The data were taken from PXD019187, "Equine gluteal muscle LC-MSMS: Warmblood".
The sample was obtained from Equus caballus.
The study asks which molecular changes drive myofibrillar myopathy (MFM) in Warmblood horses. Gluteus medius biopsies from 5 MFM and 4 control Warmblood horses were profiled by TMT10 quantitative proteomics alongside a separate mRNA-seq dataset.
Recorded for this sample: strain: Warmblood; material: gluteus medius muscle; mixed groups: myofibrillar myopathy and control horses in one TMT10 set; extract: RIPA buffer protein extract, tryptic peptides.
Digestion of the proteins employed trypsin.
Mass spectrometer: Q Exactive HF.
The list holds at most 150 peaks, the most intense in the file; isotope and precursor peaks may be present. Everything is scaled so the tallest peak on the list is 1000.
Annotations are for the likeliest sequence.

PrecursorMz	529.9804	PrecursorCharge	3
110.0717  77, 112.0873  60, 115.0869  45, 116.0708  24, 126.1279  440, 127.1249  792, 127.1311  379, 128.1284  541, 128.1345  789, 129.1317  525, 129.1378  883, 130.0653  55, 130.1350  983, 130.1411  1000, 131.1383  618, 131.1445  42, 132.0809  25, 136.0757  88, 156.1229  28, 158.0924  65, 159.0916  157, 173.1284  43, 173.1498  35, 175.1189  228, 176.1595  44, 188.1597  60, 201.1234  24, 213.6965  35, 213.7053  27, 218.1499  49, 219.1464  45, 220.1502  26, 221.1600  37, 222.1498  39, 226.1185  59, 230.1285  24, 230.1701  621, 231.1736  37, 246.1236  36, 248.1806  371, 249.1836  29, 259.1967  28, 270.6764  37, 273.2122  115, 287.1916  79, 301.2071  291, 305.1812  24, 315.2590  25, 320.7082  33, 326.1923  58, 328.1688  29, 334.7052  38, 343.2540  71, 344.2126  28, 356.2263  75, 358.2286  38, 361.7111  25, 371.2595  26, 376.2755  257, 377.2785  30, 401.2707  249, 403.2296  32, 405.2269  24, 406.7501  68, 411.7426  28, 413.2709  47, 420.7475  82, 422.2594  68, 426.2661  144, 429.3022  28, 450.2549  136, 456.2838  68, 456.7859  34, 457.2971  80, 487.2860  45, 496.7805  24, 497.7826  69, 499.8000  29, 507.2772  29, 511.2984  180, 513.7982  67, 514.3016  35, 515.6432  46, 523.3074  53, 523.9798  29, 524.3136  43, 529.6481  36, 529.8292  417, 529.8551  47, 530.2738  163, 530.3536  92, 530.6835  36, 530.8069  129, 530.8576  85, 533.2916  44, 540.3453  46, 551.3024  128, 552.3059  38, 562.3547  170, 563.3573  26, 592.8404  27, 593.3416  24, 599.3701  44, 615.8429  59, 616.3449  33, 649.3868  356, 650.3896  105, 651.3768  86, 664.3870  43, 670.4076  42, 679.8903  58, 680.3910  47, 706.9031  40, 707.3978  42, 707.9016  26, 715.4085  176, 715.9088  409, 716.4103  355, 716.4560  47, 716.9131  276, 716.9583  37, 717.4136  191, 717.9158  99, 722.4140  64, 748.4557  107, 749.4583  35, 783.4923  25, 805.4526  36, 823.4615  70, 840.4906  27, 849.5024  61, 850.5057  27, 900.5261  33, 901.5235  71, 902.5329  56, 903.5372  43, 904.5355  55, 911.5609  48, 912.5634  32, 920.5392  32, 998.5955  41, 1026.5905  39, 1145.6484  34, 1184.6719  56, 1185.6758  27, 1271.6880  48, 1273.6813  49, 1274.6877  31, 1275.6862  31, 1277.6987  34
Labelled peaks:
imm R-NH3 112.0873
tag reporter 126.1279
tag reporter 127.1249
tag reporter 127.1311
tag reporter 128.1284
tag reporter 128.1345
tag reporter 129.1317
tag reporter 129.1378
tag reporter 130.1350
tag reporter 130.1411
tag reporter 131.1383
tag reporter 131.1445
imm W 159.0916
b_2++ 222.1498
tag ion 230.1701
tag ion iso1 231.1736
a_1 259.1967
b_3++ 270.6764
b_1 287.1916
b_4-NH3++ 326.1923
b_4++ 334.7052
b_5-NH3++ 361.7111
y_1 376.2755
y_1 iso1 377.2785
b_6-H2O++ 411.7426
b_6++ 420.7475
b_2-NH3 426.2661
b_8++ 513.7982
b_8++ iso1 514.3016
precursor-H2O+++ 523.9798
precursor-H2O+++ iso1 524.3136
b_3 540.3453
y_2 562.3547
y_2 iso1 563.3573
y_3 649.3868
y_3 iso1 650.3896
y_9++ 651.3768
b_5-NH3 722.4140
y_4 748.4557
y_4 iso1 749.4583
b_6-NH3 823.4615
b_6 840.4906
y_5 849.5024
y_5 iso1 850.5057
y_6 920.5392
a_8 998.5955
b_8 1026.5905
y_8 1145.6484
Peptide: [+229.1629]-GRPQATVSWK[+229.1629]
Confidence: 99%
Mods: a TMT 6/10/11-plex tag on the N-terminus and a TMT 6/10/11-plex tag on K10; Molecular formula: C66[13C]8H120N18[15N]2O18; Theoretical neutral mass: 1586.9299 Da; Bond coverage: 9 of 9; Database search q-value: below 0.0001; Protein match: Titin (TTN, A0A5F5PKC5); Location: 26310-26319; Organism: Equus caballus; Neutral mass: 1586.919 Da; Residues the ladder does not order: none